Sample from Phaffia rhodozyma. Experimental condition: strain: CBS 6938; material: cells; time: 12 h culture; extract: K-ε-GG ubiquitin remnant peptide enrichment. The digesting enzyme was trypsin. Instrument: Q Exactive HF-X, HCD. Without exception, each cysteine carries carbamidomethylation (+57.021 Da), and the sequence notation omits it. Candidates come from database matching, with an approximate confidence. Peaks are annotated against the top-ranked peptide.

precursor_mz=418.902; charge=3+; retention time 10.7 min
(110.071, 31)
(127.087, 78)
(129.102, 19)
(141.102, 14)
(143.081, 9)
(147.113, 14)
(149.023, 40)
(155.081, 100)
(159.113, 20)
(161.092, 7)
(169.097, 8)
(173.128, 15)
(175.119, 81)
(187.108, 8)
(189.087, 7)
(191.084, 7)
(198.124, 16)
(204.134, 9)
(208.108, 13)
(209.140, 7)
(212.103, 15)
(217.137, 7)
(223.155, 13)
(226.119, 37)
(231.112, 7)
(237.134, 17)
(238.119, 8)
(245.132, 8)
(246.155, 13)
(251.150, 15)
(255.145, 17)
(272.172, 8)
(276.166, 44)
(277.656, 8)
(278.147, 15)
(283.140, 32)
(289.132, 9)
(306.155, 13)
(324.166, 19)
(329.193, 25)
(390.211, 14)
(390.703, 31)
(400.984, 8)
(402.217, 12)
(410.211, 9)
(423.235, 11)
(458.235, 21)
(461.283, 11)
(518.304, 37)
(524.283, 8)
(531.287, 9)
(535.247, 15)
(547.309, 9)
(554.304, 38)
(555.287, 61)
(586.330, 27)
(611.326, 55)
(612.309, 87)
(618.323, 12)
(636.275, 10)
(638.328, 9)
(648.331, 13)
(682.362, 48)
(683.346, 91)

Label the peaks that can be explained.
y1	175.119
y2	276.166
y3	518.304
b2	187.108
b3	324.166
b4	423.235
b5	524.283
b6	638.328
b2-H2O	169.097
b3-H2O	306.155
a2	159.113
Imm-H	110.071

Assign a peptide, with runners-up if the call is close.
SVHVTNVK(gg)TR
Conf.: 99%

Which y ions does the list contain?
y1, y2 and y3.

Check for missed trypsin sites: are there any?
It has none.

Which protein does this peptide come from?
Ammonium-dependent carbamoyl phosphate synthetase (A0A0F7SR08), residues 1770 to 1779.

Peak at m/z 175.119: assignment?
The peak at m/z 175.119 comes from y1, that is, the last residue (R), charge 1+.